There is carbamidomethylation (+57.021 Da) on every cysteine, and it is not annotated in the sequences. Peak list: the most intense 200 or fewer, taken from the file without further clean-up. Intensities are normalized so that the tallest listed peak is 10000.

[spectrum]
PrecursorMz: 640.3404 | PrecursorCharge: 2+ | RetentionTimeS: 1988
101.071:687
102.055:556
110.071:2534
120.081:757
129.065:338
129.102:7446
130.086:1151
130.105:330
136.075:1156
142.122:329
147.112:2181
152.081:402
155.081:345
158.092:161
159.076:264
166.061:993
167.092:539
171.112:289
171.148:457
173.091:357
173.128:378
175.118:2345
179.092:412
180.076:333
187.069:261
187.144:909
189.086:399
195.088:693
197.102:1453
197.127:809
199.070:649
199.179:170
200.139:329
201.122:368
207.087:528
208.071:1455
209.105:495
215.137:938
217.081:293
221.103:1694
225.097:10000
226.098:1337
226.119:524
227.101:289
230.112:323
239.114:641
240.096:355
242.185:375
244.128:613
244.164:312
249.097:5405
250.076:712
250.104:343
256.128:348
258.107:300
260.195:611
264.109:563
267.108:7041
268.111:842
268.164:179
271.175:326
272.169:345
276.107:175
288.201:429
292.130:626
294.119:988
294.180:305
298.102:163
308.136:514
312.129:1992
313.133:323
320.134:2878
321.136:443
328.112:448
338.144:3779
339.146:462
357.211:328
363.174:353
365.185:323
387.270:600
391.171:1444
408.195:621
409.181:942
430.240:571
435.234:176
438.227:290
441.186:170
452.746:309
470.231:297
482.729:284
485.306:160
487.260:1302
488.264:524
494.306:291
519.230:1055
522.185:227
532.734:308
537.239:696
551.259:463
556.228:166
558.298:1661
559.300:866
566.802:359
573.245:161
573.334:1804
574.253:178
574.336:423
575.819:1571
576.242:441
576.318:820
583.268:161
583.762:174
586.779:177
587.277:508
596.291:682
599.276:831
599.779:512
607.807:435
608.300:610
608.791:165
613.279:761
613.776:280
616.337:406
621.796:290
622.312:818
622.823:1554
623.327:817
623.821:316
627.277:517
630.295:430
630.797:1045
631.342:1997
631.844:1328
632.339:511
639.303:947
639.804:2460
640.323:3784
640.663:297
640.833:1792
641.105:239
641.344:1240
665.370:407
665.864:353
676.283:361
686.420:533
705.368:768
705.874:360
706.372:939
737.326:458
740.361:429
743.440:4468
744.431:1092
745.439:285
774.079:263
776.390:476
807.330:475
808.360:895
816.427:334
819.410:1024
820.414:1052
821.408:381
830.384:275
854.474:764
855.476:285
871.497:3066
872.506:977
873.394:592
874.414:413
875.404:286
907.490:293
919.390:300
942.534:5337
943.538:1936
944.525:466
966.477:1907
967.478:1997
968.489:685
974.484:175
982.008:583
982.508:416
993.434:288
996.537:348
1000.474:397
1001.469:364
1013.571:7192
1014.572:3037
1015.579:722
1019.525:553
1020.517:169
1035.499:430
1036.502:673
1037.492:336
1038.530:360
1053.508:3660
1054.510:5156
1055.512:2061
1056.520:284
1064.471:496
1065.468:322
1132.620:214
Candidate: EHAAQGLGEVIR
Match confidence: very strong, 99%
PTMs: none
Monoisotopic mass: 1278.6680 Da
Intensity explained: 36%
Backbone bonds with an ion: 10 of 11
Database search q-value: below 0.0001
From protein: DAD domain-containing protein (A0A7M7M662)
Observed mass: 1278.666 Da
Fragment ions:
* 101.07 = imm Q
* 102.06 = a1
* 110.07 = imm H
* 158.09 = y1-NH3
* 159.08 = internal-GE-CO
* 171.11 = internal-GL
* 175.12 = y1
* 187.07 = internal-GE
* 209.11 = internal-HA
* 239.11 = a2
* 249.10 = b2-H2O
* 250.10 = b2-H2O iso1
* 267.11 = b2
* 268.11 = b2 iso1
* 271.18 = y2-NH3
* 288.20 = y2
* 320.13 = b3-H2O
* 321.14 = b3-H2O iso1
* 338.14 = b3
* 339.15 = b3 iso1
* 387.27 = y3
* 391.17 = b4-H2O
* 408.20 = internal-HAAQ
* 409.18 = b4
* 519.23 = b5-H2O
* 537.24 = b5
* 573.33 = y5
* 574.34 = y5 iso1
* 575.82 = y11²⁺
* 576.32 = y11²⁺ iso1
* 686.42 = y6
* 743.44 = y7
* 854.47 = y8-NH3
* 855.48 = y8-NH3 iso1
* 871.50 = y8
* 872.51 = y8 iso1
* 875.40 = b9-H2O
* 942.53 = y9
* 943.54 = y9 iso1
* 996.54 = y10-NH3
* 1013.57 = y10
* 1014.57 = y10 iso1
* 1015.58 = y10 iso2
* 1132.62 = y11-H2O
Further peaks fit a co-eluting peptide: SHSFNFAGPTGR, 2+, precursor 639.30. Ions: b2 225.10, b3 312.13, y4 430.24, y5 487.26, y6 558.30, y7 705.37, y8 819.41, y9 966.48, y10 1053.51

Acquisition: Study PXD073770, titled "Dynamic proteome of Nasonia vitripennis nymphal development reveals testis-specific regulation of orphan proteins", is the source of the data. The sample was taken from Nasonia vitripennis. The proteins were cleaved with trypsin. Spectra from Q Exactive HF.